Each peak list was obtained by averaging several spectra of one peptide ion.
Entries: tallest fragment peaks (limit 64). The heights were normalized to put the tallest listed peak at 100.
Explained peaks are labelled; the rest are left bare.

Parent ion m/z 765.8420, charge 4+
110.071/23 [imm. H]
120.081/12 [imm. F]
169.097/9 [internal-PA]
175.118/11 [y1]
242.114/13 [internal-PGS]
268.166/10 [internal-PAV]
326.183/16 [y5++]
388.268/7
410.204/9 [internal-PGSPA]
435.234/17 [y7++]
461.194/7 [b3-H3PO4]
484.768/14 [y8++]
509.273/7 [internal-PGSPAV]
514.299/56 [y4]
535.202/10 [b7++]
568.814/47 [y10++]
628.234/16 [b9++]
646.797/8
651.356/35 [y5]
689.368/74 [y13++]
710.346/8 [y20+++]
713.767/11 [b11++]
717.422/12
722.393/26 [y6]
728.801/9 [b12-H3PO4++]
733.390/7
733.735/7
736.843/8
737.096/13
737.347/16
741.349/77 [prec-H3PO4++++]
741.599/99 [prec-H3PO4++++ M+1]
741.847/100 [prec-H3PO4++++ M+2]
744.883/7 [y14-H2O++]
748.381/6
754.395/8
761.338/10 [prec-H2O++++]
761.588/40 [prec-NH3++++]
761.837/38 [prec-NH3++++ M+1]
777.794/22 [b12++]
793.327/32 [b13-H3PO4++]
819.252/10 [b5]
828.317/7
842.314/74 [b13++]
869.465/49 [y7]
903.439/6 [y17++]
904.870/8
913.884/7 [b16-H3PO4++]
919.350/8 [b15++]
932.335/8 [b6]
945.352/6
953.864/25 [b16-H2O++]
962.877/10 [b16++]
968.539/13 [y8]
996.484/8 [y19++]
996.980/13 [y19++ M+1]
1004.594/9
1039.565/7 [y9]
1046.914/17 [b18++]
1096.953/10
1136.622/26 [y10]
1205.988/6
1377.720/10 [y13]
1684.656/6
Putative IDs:
- (itraq4)-S(ph)C(cam)SMELHGEGNQEPGSPAVFAHPLER, favoured
- (itraq4)-SC(cam)S(ph)MELHGEGNQEPGSPAVFAHPLER, outside chance
Positional isomers that this scan does not fully resolve.
Protein: DENN domain-containing protein 4C (Dennd4c, A6H8H2)
Taxon: Mus musculus

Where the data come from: Taxonomy: Mus musculus. Frag. method: HCD.